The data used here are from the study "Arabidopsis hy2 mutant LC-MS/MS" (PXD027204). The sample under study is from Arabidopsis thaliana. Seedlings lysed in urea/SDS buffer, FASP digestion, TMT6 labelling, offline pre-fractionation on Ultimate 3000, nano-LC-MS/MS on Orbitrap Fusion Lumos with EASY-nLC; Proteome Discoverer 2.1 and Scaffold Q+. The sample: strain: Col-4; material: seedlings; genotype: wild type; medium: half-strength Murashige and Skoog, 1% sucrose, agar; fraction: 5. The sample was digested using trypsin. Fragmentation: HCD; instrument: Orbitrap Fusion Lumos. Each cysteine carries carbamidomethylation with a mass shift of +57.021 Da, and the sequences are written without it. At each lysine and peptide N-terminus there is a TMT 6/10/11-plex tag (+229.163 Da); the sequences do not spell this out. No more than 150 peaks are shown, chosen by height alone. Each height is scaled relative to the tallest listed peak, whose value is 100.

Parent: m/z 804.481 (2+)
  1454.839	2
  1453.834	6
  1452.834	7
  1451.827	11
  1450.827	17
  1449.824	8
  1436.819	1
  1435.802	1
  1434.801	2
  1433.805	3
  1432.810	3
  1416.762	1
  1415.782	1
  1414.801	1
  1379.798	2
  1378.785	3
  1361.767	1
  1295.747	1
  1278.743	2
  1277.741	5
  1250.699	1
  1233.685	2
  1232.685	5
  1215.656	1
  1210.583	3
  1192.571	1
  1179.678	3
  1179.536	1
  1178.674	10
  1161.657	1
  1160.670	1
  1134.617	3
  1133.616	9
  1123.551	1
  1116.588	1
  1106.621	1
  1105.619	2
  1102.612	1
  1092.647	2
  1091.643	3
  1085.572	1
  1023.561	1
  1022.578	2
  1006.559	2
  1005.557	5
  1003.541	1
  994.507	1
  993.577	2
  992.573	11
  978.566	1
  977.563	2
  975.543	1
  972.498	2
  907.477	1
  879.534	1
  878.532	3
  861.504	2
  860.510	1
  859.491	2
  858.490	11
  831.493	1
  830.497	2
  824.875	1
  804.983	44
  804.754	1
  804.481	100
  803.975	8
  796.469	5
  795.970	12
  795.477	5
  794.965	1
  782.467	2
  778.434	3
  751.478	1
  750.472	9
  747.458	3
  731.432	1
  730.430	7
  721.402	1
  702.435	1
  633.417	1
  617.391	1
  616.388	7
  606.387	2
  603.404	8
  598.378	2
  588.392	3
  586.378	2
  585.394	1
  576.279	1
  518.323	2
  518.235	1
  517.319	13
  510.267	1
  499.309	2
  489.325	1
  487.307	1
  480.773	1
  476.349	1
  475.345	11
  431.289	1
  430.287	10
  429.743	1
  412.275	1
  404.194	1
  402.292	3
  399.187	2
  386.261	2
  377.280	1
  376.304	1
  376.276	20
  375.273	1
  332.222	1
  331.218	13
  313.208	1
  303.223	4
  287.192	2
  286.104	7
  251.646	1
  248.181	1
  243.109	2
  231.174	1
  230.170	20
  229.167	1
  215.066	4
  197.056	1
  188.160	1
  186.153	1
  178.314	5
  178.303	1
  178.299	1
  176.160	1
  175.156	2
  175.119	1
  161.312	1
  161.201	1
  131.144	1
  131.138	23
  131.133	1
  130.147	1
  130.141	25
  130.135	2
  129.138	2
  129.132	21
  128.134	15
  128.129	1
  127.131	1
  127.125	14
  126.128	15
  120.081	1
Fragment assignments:
- prec++, 804.481
- prec++ M+1, 804.983
- reporter ion, 130.141
- reporter ion, 131.138
- reporter ion, 129.132
- y1, 376.276
- intact tag, 230.170
- reporter ion, 128.134
- reporter ion, 126.128
- reporter ion, 127.125
- b3, 517.319
- b1, 331.218
- prec-NH3++, 795.970
- y2, 475.345
- y6, 992.573
- b6, 858.490
- y8, 1178.674
- b2, 430.287
- b8, 1133.616
- y4, 750.472
- y3, 603.404
- b5, 730.430
- b4, 616.388
- b7, 1005.557
- b9, 1232.685
- prec-H2O++, 795.477
- y9, 1277.741
- prec-NH3++ M+1, 796.469
- a1, 303.223
- y5, 878.532
- b8 M+1, 1134.617
- a2, 402.292
- y8 M+1, 1179.678
- a4, 588.392
- y7, 1091.643
- b9 M+1, 1233.685
- a7, 977.563
- b3-H2O, 499.309
- y6 M+1, 993.577
- y3-NH3, 586.378
- b4-H2O, 598.378
- a6, 830.497
- y5-NH3, 861.504
- a8, 1105.619
- int. NQ, 243.109
- y9 M+1, 1278.743
- b7 M+1, 1006.559
- b3 M+1, 518.323
- y7 M+1, 1092.647
- reporter ion, 130.135
- b6 M+1, 859.491
- reporter ion, 129.138
- y6-NH3, 975.543
- y4 M+1, 751.478
- b8-NH3, 1116.588
- b2-H2O, 412.275
- reporter ion, 131.144
- reporter ion, 128.129
- b5 M+1, 731.432
- b1 M+1, 332.222
- y8-NH3, 1161.657
- imm. F, 120.081
- a3, 489.325
- reporter ion, 127.131
- a8 M+1, 1106.621
- b9-NH3, 1215.656
- y2 M+1, 476.349
- a5, 702.435
- a6 M+1, 831.493
- b4 M+1, 617.391
- intact tag M+1, 231.174
- y5 M+1, 879.534
- y8-H2O, 1160.670
- y1 M+1, 377.280
- reporter ion, 131.133
- y3-H2O, 585.394
- reporter ion, 130.147
- int. NQFQ, 518.235
- b2 M+1, 431.289
- int. QFQ, 404.194
- a7 M+1, 978.566
Best match: TVSVNQFQVK
Conf.: 0.99
PTMs: only the fixed ones; Chemical formula: C67[13C]8H124N16[15N]2O20; Theoretical neutral mass: 1606.9448 Da; Explained intensity: 78%; Bonds covered: 9 of 9; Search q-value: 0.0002